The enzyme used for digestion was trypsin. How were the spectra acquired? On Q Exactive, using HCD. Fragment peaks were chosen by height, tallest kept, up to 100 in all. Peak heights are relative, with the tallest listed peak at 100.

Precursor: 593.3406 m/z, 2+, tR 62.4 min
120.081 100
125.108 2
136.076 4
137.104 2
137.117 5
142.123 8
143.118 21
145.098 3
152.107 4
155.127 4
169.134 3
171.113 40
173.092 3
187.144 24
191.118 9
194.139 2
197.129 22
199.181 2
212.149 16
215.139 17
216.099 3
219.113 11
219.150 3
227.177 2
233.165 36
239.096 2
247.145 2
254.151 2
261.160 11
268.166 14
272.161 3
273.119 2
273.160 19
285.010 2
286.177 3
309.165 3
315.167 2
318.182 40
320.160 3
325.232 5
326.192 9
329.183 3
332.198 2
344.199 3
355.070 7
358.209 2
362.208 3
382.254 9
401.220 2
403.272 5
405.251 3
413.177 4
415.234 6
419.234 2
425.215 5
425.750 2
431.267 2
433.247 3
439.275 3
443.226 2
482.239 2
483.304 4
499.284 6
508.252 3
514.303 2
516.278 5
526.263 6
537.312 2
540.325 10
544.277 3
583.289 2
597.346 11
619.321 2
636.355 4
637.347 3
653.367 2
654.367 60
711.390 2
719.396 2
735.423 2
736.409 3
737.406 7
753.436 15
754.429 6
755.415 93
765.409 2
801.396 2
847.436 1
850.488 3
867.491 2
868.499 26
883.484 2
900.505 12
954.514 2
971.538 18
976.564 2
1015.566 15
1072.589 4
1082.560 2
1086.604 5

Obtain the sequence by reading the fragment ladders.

The precursor's neutral mass is 1184.667 Da, given m/z 593.3406 and charge 2+.

The y ions, taken from the C-terminus, build up from water plus a proton (19.018):
y1 155.127: +136.109 = K(+8.01)
y2 212.149: +57.022 = G
y3 325.232: +113.083 = L/I
y4 382.254: +57.022 = G
y5 483.304: +101.050 = T
y6 540.325: +57.021 = G
y7 597.346: +57.021 = G
y8 654.367: +57.021 = G
y9 755.415: +101.048 = T
y10 868.499: +113.084 = L/I
y11 1015.566: +147.067 = F
y12 1086.604: +71.038 = A
The whole peptide (MH+) lies 99.07 above the last y ion, matching V

b series | from N-terminus | start H+ (1.007):
b2 171.113: +170.106 = a gap, perhaps A + V, or G + L/I
b3 318.182: +147.069 = F
b4 431.267: +113.085 = L/I

The peptide that matches is VAFITGGGTGLGK(+8), with a calculated mass of 1184.664 Da. The mass differences alone cannot distinguish L from I.

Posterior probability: 99%
Annotated peaks: {"120.081": "imm F", "137.117": "y1-H2O", "143.118": "a2", "155.127": "y1", "171.113": "b2", "187.144": "int IT-CO", "191.118": "int AF-CO", "194.139": "y2-H2O", "197.129": "int IT-H2O", "212.149": "y2", "215.139": "int IT", "216.099": "int TGG", "219.113": "int AF", "233.165": "int FI-CO", "254.151": "int ITG-H2O", "261.160": "int FI", "272.161": "int ITG", "273.119": "int TGGG", "318.182": "b3", "325.232": "y3", "329.183": "int ITGG", "332.198": "int AFI", "344.199": "int FIT-H2O", "362.208": "int FIT", "382.254": "y4", "403.272": "a4", "425.750": "y10-H2O++", "431.267": "b4", "433.247": "int AFIT", "483.304": "y5", "499.284": "y11-H2O++", "514.303": "b5-H2O", "540.325": "y6", "597.346": "y7", "636.355": "y8-H2O", "654.367": "y8", "737.406": "y9-H2O", "755.415": "y9", "850.488": "y10-H2O", "868.499": "y10", "1015.566": "y11", "1086.604": "y12"}